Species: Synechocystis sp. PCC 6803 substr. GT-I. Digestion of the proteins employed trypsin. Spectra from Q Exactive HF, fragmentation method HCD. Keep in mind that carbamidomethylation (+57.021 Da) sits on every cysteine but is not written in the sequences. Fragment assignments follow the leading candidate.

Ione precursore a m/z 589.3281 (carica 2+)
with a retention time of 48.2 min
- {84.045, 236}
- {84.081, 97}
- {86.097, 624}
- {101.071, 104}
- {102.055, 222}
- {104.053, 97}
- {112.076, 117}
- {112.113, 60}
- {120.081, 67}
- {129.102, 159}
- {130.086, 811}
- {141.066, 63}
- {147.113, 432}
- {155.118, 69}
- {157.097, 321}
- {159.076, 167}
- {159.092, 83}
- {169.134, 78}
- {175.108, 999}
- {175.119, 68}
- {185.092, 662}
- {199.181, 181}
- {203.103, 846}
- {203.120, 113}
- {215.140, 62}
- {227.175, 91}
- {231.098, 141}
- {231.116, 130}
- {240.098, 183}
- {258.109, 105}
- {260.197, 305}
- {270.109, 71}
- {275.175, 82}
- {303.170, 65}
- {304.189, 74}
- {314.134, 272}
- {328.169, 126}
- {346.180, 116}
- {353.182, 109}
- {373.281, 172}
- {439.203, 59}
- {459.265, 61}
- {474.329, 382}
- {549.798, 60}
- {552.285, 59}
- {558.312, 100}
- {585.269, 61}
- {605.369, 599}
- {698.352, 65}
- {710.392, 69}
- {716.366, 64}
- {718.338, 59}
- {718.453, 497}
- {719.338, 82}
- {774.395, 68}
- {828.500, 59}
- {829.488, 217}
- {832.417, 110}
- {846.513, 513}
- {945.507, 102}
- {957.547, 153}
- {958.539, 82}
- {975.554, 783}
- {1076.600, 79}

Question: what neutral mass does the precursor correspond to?
Mass (neutral) 1176.642 Da, computed as (m/z − 1.00728) × 2.

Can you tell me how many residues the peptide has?
Residue count: 10.

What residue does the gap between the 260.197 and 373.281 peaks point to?
Taking the difference yields 113.084, in agreement with leucine or isoleucine (L/I), residue mass 113.084.

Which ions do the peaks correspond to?
y1 +K 147.113 | y2 +L 260.197 | y3 +L 373.281 | y4 +T 474.329 | y5 +M 605.369 | y6 +L 718.453 | y7 +Q 846.513 | y8 +E 975.554 | y9 +T 1076.600 | b2 +TT 203.103 | y1-H2O 129.102 | y1-NH3 130.086 | y7-H2O 828.500 | y7-NH3 829.488 | y8-H2O 957.547 | b2-H2O 185.092 | b3-H2O 314.134 | a2 175.108 | int LL-CO 199.181 | int TL 215.140 | int LL 227.175 | int TE 231.098 | int EQ-H2O 240.098 | int EQ 258.109 | int LMT-H2O 328.169 | int LMT 346.180 | int LMTL 459.265 | Imm-E-H2O 84.045 | Imm-K-NH3 84.081 | Imm-L/I 86.097 | Imm-Q 101.071 | Imm-E 102.055 | Imm-M 104.053

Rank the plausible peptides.
* TTEQLMTLLK - 99%

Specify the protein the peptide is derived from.
Slr1342 protein (slr1342, P74079), residues 278 to 287.

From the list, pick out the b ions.
b2.